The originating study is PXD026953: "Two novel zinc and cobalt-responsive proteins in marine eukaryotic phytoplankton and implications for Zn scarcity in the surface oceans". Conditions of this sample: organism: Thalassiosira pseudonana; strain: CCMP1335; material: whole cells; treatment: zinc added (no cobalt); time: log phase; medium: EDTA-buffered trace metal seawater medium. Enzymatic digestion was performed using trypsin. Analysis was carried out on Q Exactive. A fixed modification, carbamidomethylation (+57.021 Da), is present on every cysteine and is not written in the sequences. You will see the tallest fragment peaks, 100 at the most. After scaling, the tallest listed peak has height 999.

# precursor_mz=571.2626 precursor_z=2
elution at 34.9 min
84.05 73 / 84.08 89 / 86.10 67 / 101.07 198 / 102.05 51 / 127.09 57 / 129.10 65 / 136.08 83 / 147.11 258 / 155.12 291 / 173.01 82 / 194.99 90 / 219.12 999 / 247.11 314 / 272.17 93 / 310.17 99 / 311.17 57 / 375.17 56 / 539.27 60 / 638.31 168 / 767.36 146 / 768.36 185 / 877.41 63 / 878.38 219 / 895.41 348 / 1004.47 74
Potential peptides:
1. M(+15.99)VQEAEQYK (confidence 99%)
Error: -1.3 ppm | Bonds covered: 5 of 8 | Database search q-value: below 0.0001 | Observed mass: 1140.511 Da
Assigned peaks: 147.11 (y1 +K) | 310.17 (y2 +Y) | 638.31 (y5 +AEQ) | 767.36 (y6 +E) | 895.41 (y7 +Q) | 247.11 (b2 +M(+15.99)V) | 375.17 (b3 +Q) | 129.10 (y1-H2O) | 877.41 (y7-H2O) | 878.38 (y7-NH3) | 311.17 (b3-CH4SO) | 219.12 (a2) | 84.05 (Imm-E-H2O) | 84.08 (Imm-K-NH3) | 101.07 (Imm-Q) | 102.05 (Imm-E) | 136.08 (Imm-Y)